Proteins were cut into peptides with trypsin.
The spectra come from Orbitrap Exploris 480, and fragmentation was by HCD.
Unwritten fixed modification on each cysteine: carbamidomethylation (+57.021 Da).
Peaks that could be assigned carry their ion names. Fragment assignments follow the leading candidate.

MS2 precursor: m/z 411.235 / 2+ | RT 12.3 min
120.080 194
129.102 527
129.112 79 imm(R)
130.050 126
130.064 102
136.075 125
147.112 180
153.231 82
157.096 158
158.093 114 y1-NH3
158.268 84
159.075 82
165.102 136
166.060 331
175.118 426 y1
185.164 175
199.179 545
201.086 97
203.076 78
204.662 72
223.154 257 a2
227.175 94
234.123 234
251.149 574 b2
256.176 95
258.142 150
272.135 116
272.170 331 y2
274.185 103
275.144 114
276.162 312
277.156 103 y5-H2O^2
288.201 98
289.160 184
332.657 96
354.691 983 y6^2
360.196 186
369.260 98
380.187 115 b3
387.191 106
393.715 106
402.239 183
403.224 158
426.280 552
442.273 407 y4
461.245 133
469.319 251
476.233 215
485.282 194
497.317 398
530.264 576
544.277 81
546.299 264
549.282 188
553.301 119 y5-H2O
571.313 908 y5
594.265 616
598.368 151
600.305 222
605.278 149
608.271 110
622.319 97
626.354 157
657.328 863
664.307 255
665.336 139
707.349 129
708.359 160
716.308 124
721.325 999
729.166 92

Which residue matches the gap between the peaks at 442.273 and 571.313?
Observed 129.040, residue mass 129.043, matched to glutamate (E).

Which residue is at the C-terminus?
Arginine [R].

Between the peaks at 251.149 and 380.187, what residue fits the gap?
Difference 129.038, in line with glutamate (E) (residue mass 129.043).

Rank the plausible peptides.
* LHEIGPR | fairly high